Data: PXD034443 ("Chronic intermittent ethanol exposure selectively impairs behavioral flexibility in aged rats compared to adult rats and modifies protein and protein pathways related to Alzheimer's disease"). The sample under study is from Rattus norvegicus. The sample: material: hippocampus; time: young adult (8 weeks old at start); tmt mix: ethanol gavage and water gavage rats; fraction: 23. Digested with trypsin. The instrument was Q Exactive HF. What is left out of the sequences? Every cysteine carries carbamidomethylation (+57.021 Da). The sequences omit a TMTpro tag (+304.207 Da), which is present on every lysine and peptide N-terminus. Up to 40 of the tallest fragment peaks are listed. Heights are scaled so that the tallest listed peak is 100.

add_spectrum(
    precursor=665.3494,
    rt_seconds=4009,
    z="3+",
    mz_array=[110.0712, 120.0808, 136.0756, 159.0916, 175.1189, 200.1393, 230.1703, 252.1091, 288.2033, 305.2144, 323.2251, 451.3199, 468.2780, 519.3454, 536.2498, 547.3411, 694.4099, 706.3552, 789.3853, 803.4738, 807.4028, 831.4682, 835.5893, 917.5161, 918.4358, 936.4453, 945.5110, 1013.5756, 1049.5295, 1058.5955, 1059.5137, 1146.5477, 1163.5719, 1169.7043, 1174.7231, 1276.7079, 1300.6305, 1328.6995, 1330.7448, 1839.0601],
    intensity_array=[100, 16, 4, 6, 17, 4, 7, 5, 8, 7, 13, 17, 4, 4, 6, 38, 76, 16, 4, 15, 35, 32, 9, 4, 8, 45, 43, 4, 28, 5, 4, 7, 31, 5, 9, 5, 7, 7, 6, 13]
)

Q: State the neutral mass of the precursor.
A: 1993.026 Da, where the mass equals 3 times (m/z − 1.00728).

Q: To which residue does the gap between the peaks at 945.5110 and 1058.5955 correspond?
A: Peak-to-peak difference 113.0845; matches leucine or isoleucine (L/I), residue mass 113.0841.

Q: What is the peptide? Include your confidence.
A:
1. LEFHNIETGIMTER (confidence 0.99)

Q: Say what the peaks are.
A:
| m/z | ion |
|---|---|
| 110.0712 | Imm-H |
| 120.0808 | Imm-F |
| 175.1189 | y1 |
| 252.1091 | internal-HN |
| 305.2144 | tag ion |
| 519.3454 | a2 |
| 536.2498 | y4 |
| 547.3411 | b2 |
| 694.4099 | b3 |
| 706.3552 | y6 |
| 789.3853 | y7-18 |
| 803.4738 | a4 |
| 807.4028 | y7 |
| 831.4682 | b4 |
| 917.5161 | a5 |
| 918.4358 | y8-18 |
| 936.4453 | y8 |
| 945.5110 | b5 |
| 1049.5295 | y9 |
| 1058.5955 | b6 |
| 1146.5477 | y10-17 |
| 1163.5719 | y10 |
| 1300.6305 | y11 |

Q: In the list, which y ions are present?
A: y1, y4, y6, y7, y8, y9, y10 and y11.

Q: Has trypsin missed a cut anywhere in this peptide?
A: None.

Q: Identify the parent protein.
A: Neurexin-2 (Nrxn2, Q63374), residues 858 to 871; it is shared, with other genes numbering 1.